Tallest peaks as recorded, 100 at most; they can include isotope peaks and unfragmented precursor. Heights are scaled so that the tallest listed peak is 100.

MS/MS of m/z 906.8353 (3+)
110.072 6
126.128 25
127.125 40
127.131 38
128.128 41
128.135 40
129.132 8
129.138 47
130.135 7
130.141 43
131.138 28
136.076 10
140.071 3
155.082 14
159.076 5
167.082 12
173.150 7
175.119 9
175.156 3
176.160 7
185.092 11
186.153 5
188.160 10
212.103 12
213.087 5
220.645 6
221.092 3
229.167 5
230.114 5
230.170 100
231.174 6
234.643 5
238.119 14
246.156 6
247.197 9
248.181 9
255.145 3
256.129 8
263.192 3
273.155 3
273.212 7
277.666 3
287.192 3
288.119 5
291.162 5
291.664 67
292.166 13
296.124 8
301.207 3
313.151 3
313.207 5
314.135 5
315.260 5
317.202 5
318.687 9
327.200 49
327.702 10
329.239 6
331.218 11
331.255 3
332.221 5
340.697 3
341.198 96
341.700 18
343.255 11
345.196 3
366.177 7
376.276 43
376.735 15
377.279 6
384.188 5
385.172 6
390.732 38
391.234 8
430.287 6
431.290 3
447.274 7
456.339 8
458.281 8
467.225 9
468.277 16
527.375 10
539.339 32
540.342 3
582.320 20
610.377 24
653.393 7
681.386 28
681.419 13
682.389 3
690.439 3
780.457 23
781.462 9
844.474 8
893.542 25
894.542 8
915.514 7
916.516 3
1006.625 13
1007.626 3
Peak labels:
y1 +K(+229.16): 376.276
y2 +Y: 539.339
y3 +A: 610.377
y4 +A: 681.419
y5 +Y: 844.474
y6 +A: 915.514
b1 +(+229.16)-T: 331.218
b2 +H: 468.277
b2(2+): 234.643
b3 +N: 582.320
b3(2+): 291.664
b4 +V: 681.386
b4(2+): 341.198
b5 +V: 780.457
b5(2+): 390.732
b6 +I: 893.542
b6(2+): 447.274
b7 +I: 1006.625
a4: 653.393
internal PG: 155.082
internal GT: 159.076
internal PS-18: 167.082
internal PS: 185.092
internal TQ-18: 212.103
internal TQ: 230.114
internal PGT-18: 238.119
internal PGT: 256.129
internal SEA: 288.119
internal PSE-18: 296.124
internal PSE: 314.135
internal PGTQ: 384.188
internal PSEA: 385.172
immonium H: 110.072
immonium Y: 136.076
whole tag: 230.170
reporter: 126.128
reporter: 127.125
reporter: 127.131
reporter: 128.128
reporter: 128.135
reporter: 129.132
reporter: 129.138
reporter: 130.135
reporter: 130.141
reporter: 131.138
whole tag+i: 231.174
b3(2+)+i: 292.166
b1+i: 332.221
b4(2+)+i: 341.700
y1+i: 377.279
b5(2+)+i: 391.234
y2+i: 540.342
b4+i: 682.389
b5+i: 781.462
b6+i: 894.542
y6+i: 916.516
b7+i: 1007.626
Potential peptides:
  (+229.16)-THNVVIIPGTQTPSEAYAAYK(+229.16), probability 0.99
Residues the ladder does not order: P8-E15

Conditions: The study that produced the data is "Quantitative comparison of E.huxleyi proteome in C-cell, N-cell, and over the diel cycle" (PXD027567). The biological source of the sample is Emiliania huxleyi. Peptides were produced with trypsin as the protease. The measurements used Q Exactive HF as the mass spectrometer and HCD for fragmentation.